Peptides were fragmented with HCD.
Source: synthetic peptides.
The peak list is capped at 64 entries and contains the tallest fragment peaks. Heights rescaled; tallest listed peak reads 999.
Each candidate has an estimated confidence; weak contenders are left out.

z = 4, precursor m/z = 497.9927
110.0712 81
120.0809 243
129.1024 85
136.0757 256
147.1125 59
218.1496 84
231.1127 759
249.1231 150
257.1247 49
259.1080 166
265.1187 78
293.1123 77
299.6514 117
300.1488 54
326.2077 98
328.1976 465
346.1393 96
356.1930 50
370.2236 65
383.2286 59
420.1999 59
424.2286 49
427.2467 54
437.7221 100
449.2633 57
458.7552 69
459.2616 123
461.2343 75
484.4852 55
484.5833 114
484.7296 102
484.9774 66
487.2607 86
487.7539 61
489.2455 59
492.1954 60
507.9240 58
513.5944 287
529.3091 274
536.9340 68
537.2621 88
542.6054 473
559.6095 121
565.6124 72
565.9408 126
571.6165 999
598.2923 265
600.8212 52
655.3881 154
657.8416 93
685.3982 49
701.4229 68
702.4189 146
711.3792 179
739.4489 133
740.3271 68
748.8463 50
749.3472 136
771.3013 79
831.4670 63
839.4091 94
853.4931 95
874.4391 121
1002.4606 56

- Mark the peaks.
  147.1125 = y1 +K, 218.1496 = y2 +A, 461.2343 = y4 +EN, 598.2923 = y5 +H, 299.6514 = y5^2, 711.3792 = y6 +I, 356.1930 = y6^2, 874.4391 = y7 +Y, 437.7221 = y7^2, 487.2607 = y8^2 +V, 600.8212 = y10^2 +IN, 657.8416 = y11^2 +N, 484.5833 = y12^3 +H, 513.5944 = y13^3 +S, 542.6054 = y14^3 +S, 571.6165 = y15^3 +S, 129.1024 = y1-H2O, 259.1080 = b2-H2O, 346.1393 = b3-H2O, 771.3013 = b7-H2O, 249.1231 = a2, 110.0712 = imm. H, 120.0809 = imm. F, 136.0757 = imm. Y

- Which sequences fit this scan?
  {"EFSSSHNINVYIHENAK": "99%"}

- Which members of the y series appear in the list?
  y1, y2, y4, y5, y6, y7, y8, y10, y11, y12, y13, y14 and y15.